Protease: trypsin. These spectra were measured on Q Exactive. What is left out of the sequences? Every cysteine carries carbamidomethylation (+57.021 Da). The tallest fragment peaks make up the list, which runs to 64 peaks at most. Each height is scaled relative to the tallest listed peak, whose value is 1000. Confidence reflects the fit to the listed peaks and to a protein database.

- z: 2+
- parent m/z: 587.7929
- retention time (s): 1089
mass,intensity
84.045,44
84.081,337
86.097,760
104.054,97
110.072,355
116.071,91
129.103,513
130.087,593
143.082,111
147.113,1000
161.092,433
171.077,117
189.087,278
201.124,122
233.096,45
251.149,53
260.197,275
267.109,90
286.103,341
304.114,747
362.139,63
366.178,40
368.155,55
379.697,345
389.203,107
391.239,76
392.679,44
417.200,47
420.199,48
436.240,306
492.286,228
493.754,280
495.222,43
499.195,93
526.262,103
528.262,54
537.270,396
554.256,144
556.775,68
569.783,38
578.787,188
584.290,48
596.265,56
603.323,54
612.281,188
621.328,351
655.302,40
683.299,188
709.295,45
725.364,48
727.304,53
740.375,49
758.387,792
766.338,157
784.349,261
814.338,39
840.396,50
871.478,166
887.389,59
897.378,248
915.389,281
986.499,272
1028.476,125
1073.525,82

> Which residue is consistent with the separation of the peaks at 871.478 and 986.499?
The distance between the peaks is 115.021, which fits the residue mass of aspartate (D), 115.027.

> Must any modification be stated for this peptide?
No, there is none to report.

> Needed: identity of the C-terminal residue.
Lysine, written K.

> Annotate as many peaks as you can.
| m/z | ion |
|---|---|
| 147.11 | y1 |
| 260.20 | y2 |
| 391.24 | y3 |
| 492.29 | y4 |
| 621.33 | y5 |
| 758.39 | y6 |
| 379.70 | y6^2+ |
| 871.48 | y7 |
| 436.24 | y7^2+ |
| 986.50 | y8 |
| 493.75 | y8^2+ |
| 1073.53 | y9 |
| 537.27 | y9^2+ |
| 189.09 | b2 |
| 304.11 | b3 |
| 417.20 | b4 |
| 554.26 | b5 |
| 683.30 | b6 |
| 784.35 | b7 |
| 392.68 | b7^2+ |
| 915.39 | b8 |
| 1028.48 | b9 |
| 129.10 | y1-H2O |
| 130.09 | y1-NH3 |
| 603.32 | y5-H2O |
| 740.38 | y6-H2O |
| 528.26 | y9-H2O^2+ |
| 171.08 | b2-H2O |
| 286.10 | b3-H2O |
| 766.34 | b7-H2O |
| 897.38 | b8-H2O |
| 161.09 | a2 |
| 389.20 | a4 |
| 526.26 | a5 |
| 655.30 | a6 |
| 887.39 | a8 |
| 578.79 | precursor-H2O^2+ |
| 233.10 | int TM |
| 251.15 | int IH |
| 267.11 | int HE |
| 362.14 | int ETM |
| 366.18 | int DIH |
| 368.16 | int HET |
| 495.22 | int DIHE |
| 499.20 | int HETM |
| 84.05 | imm E-H2O |
| 84.08 | imm K-NH3 |
| 86.10 | imm L/I |
| 104.05 | imm M |
| 110.07 | imm H |

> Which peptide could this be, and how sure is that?
TSDIHETMIK, confident, 99%

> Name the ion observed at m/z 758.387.
m/z 758.387, ion y6, the last 6 residues (HETMIK), charge 1+.

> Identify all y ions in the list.
y1, y2, y3, y4, y5, y6, y7, y8 and y9.

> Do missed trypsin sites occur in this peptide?
None present.